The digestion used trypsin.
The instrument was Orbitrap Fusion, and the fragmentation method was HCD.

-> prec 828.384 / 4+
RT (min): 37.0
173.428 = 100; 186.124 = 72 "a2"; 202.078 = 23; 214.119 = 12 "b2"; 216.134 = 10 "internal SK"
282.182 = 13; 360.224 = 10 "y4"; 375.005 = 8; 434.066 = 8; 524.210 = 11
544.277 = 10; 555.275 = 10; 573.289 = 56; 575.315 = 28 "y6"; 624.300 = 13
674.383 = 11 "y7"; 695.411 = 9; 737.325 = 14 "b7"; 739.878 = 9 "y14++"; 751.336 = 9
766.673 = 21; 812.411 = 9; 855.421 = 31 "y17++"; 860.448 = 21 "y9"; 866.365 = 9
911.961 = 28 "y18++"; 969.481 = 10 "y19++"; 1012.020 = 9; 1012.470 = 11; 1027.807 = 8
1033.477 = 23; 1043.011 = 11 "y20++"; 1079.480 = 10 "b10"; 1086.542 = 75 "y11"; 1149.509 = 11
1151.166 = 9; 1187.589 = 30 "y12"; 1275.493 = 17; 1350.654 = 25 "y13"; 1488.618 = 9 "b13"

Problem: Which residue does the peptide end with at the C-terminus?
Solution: Lysine (K)

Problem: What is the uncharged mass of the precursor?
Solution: The expression (m/z − 1.00728) × 4 evaluates to 3309.507 Da.

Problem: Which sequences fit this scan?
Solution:
- NVDGDHVNLDM(ox)FDISGSKYTPEGEVSQGGVK: 0.99

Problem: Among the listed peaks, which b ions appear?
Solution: b2, b7, b10 and b13.